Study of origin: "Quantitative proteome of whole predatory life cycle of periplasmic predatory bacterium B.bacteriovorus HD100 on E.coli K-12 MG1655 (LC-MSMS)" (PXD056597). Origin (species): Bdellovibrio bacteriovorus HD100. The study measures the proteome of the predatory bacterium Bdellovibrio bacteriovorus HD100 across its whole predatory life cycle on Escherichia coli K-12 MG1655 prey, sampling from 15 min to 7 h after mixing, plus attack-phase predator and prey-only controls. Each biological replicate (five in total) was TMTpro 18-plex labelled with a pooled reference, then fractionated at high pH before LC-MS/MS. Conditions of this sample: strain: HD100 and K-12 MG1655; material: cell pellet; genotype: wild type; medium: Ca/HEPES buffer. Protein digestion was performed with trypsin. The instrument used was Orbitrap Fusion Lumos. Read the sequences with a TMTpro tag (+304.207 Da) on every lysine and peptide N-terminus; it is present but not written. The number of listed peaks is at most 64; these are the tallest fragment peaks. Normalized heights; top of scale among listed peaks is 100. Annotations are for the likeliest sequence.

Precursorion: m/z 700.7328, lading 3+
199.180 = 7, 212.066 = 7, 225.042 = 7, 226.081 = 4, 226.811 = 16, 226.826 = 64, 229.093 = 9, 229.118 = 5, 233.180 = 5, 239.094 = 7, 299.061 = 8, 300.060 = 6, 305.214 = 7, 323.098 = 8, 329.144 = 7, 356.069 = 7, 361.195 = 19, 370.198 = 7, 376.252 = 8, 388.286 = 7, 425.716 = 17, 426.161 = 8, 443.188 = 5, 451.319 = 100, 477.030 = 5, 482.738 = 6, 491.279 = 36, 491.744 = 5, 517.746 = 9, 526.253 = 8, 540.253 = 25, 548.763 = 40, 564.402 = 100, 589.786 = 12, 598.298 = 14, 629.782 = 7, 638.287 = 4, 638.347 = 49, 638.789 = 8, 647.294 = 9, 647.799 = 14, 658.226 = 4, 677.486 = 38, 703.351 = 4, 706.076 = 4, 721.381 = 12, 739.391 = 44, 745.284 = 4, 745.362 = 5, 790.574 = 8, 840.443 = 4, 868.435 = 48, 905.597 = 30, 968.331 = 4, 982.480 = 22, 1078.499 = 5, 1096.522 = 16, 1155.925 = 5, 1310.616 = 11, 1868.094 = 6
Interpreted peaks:
- 229.093: NN internal
- 229.118: DL internal
- 305.214: cleaved tag
- 329.144: NVD internal
- 376.252: b1
- 443.188: NNVD internal
- 451.319: y1
- 491.279: b2
- 564.402: y2
- 638.347: b3
- 677.486: y3
- 721.381: b4-H2O
- 739.391: b4
- 790.574: y4
- 840.443: a5
- 868.435: b5
- 905.597: y5
- 982.480: b6
- 1096.522: b7
- 1310.616: b9
Suggested sequence: ADFTENNVDLLLK, 99%
Monoisotopic mass: 2099.1760 Da
Precursor error: +0.3 ppm
Explained intensity: 57%
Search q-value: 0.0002
Protein: Carbamoyl-phosphate synthase (carB, Q6MPJ5)
Residues: 468-480
Taxon: Bdellovibrio bacteriovorus